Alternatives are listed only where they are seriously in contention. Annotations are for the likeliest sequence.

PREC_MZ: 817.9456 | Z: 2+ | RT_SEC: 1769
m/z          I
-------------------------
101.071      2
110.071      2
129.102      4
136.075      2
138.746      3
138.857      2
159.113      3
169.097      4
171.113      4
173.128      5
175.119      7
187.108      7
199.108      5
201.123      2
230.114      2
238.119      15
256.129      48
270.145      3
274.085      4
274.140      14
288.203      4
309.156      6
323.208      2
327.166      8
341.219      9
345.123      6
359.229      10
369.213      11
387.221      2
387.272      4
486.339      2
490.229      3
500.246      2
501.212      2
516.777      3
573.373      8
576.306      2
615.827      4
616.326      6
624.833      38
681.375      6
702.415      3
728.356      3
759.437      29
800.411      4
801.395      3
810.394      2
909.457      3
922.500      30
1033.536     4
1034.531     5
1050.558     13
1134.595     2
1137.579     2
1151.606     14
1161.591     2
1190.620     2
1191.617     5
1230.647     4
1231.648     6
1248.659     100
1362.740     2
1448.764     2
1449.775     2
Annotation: 101.071 (Imm-Q), 136.075 (Imm-Y), 159.113 (a_2), 169.097 (b_2-H2O), 171.113 (int(PT-CO)), 173.128 (int(SL-CO)), 175.119 (y_1), 187.108 (b_2), 199.108 (int(PT)), 201.123 (int(SL)), 230.114 (int(TQ)), 256.129 (b_3-H2O), 274.140 (b_3), 288.203 (y_2), 309.156 (int(PTQ-H2O)), 327.166 (int(PTQ)), 359.229 (a_4), 369.213 (b_4-H2O), 387.221 (b_4), 387.272 (y_3), 486.339 (y_4), 490.229 (int(PTQY)), 516.777 (y_9-H2O++), 573.373 (y_5), 576.306 (y_10++), 615.827 (y_11-H2O++), 616.326 (y_11-NH3++), 624.833 (y_11++), 681.375 (y_12++), 702.415 (y_6), 759.437 (y_7), 922.500 (y_8), 1033.536 (y_9-NH3), 1050.558 (y_9), 1151.606 (y_10), 1230.647 (y_11-H2O), 1231.648 (y_11-H2O M+1), 1248.659 (y_11), 1448.764 (y_13), 1449.775 (y_13 M+1)
Candidates, best first:
1. VSSLPTQYGESVVLR, 0.99
PTMs: none
Elemental formula: C72H119N19O24
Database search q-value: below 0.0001
Protein match: Type II secretion system protein E (Amuc_1585, B2ULL8)
Protein positions: 260-274
Species: Akkermansia muciniphila
Measured neutral mass: 1633.877 Da

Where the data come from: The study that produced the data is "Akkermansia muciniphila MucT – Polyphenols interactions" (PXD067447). The sample originates from Akkermansia muciniphila ATCC BAA-835. The proteins were cleaved with trypsin. The peptide ions were fragmented by HCD; the mass spectrometer was Orbitrap Exploris 480.